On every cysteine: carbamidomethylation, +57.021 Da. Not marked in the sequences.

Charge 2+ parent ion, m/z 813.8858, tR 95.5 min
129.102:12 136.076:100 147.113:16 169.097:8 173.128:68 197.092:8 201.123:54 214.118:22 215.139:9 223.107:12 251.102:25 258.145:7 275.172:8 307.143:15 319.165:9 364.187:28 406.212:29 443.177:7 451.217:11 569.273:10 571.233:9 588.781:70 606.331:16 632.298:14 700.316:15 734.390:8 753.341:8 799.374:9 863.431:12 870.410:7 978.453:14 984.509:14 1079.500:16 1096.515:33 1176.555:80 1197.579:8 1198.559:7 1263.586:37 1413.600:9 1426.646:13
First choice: SLYSPTDEQSIMQK (0.99)
Modified residues: none; Formula: C69H111N17O26S; Calculated mass: 1625.7607 Da; Precursor mass error: -2.2 ppm; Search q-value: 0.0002; Organism: Homo sapiens; Termini: one end was not made by the enzyme; Order not shown by the fragments: S1-L2, S10-I11
Matched peaks:
129.102 12 y1-H2O
136.076 100 Imm-Y
147.113 16 y1
169.097 8 n/a
173.128 68 a2
197.092 8 n/a
201.123 54 b2
214.118 22 n/a
215.139 9 n/a
223.107 12 internal-YS-CO
251.102 25 internal-YS
258.145 7 y2-NH3
275.172 8 y2
307.143 15 n/a
319.165 9 n/a
364.187 28 b3
406.212 29 y3
443.177 7 internal-PTDE
451.217 11 b4
569.273 10 n/a
571.233 9 internal-PTDEQ
588.781 70 y10++
606.331 16 y5
632.298 14 y11++
700.316 15 n/a
734.390 8 y6
753.341 8 n/a
799.374 9 n/a
863.431 12 y7
870.410 7 n/a
978.453 14 y8
984.509 14 n/a
1079.500 16 y9
1096.515 33 n/a
1176.555 80 y10
1197.579 8 n/a
1198.559 7 n/a
1263.586 37 y11
1413.600 9 n/a
1426.646 13 y12

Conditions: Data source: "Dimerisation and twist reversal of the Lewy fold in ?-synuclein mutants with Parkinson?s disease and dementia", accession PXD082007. Source species: Homo sapiens. Sample details: material: brain; extract: sarkosyl-insoluble fraction; method: label-free LC-MS/MS, Q Exactive Plus. Proteins were digested with trypsin. Frag. method: HCD.